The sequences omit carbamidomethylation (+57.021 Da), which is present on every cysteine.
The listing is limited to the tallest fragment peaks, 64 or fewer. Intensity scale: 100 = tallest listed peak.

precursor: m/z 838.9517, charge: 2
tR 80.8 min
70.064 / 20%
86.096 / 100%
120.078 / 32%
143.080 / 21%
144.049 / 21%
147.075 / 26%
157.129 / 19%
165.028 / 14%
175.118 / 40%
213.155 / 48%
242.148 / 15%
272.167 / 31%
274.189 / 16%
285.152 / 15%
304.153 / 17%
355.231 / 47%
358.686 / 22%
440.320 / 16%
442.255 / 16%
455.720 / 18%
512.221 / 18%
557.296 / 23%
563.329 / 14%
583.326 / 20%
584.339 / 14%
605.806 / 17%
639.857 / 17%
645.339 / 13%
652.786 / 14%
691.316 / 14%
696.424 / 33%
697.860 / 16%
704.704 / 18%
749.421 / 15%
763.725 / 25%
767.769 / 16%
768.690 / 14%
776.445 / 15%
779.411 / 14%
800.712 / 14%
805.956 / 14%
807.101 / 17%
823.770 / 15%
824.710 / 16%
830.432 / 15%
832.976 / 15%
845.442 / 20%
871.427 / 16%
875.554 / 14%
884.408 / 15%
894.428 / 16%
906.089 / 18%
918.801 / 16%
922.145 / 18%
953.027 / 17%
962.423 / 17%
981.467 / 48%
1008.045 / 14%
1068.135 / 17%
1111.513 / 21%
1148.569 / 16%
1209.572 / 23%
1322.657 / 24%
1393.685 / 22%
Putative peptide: no confident match
Measured neutral mass: 1675.889 Da

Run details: The sample material stems from Morus alba. The sample: material: suspension culture cells; extract: total protein, phenol extraction, tryptic digest. Proteins were subjected to digestion with trypsin. These are CID spectra acquired on 6550 iFunnel Q-TOF LC/MS.